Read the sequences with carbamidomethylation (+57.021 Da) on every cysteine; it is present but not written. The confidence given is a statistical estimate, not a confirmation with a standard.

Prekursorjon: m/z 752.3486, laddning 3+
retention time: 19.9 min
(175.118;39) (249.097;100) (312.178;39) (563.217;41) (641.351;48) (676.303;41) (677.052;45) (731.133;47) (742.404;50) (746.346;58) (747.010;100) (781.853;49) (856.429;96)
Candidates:
#1 QHGEQLGGGGSGGGGYNTSK[+114.0429]HR: 90%
Molecular formula: C90H139N35O34
Calculated mass: 2254.0224 Da
Error: +0.7 ppm
Matched intensity: 74%
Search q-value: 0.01
Precursor neutral mass: 2254.024 Da
Order not fixed by the main ion series: Q1-L6, G7-Y16, S19-K20
Ions assigned: y1 (175.118) | b2-NH3 (249.097) | y2 (312.178) | b5-NH3 (563.217) | y4 (641.351) | b6-NH3 (676.303) | y5 (742.404) | parent-H2O^3 (746.346) | y16^2 (781.853) | y6 (856.429)

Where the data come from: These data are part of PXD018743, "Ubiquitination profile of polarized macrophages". The sample was obtained from Mus musculus. Experimental condition: material: macrophages; treatment: lipopolysaccharide; extract: K-ε-GG ubiquitin remnant peptide enrichment. The digest was prepared with trypsin. Acquisition: HCD on Q Exactive.